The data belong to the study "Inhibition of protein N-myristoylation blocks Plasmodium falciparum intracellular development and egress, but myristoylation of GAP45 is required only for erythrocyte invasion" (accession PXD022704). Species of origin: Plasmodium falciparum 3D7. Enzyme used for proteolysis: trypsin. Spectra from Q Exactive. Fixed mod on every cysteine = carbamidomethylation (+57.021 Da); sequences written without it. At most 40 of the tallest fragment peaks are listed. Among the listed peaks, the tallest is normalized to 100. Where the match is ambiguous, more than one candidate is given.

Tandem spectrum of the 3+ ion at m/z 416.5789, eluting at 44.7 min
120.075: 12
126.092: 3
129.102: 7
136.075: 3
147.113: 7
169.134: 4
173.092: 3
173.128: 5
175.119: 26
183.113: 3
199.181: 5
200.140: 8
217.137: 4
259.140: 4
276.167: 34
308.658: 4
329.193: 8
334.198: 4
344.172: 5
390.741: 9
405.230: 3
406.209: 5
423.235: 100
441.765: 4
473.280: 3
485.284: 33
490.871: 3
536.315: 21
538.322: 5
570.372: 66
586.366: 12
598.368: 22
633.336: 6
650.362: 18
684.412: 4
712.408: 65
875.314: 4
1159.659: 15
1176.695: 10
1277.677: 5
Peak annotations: y1 (175.119) | y2 (276.167) | y3 (423.235) | y4 (536.315) | y5 (650.362) | y9(2+) (538.322) | y10 (1176.695) | b2 (173.092) | b3 (329.193) | b5 (485.284) | b6 (598.368) | b7 (712.408) | y2-NH3 (259.140) | y3-NH3 (406.209) | y5-NH3 (633.336) | y10-NH3 (1159.659) | a6 (570.372) | a7 (684.412)
Assignment: ATRVGINIFTR
How sure: 99%
Elemental formula: C55H94N18O15; Calculated monoisotopic mass: 1246.7146 Da; Mass error: +0.2 ppm; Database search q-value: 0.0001; Protein: Avidin (AVD, P02701); Protein's organism: Gallus gallus; Measured neutral mass: 1246.715 Da; Order not shown by the fragments: V4-G5